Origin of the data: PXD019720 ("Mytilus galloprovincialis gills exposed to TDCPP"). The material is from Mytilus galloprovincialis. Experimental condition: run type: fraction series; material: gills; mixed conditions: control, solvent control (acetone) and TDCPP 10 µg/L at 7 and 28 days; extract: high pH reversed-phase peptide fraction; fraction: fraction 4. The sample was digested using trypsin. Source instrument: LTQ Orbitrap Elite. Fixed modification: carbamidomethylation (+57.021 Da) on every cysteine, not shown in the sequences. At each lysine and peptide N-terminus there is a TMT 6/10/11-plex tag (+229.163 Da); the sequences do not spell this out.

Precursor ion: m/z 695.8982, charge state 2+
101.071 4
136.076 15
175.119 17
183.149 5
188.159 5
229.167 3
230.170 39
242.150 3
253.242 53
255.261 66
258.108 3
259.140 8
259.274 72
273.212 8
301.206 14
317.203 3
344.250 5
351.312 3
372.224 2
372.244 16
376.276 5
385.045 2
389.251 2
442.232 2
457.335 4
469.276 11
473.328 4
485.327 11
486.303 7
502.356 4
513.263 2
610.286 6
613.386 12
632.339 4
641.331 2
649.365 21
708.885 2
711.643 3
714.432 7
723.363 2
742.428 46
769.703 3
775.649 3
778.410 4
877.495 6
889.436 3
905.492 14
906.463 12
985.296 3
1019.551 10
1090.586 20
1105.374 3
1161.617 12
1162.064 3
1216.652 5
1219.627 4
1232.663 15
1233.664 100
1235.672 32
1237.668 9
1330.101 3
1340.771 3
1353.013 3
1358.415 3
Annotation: 101.07 (imm(Q)), 136.08 (imm(Y)), 175.12 (y1), 230.17 (tag ion), 259.14 (y2-17), 273.21 (a1), 301.21 (b1), 344.25 (a2), 372.22 (y3-17), 372.24 (b2), 389.25 (y3), 442.23 (int(AIQE)), 457.34 (a3), 469.28 (y4-17), 485.33 (b3), 486.30 (y4), 613.39 (b4), 632.34 (y5-17), 649.37 (y5), 714.43 (a5), 742.43 (b5), 778.41 (y6), 877.50 (a6), 889.44 (y7-17), 905.49 (b6), 906.46 (y7), 1019.55 (y8), 1090.59 (y9)
Likeliest peptide: AAIQEYPITR (near certain)
Matched intensity: 42%
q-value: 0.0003
Stretches of unproven order: I8-T9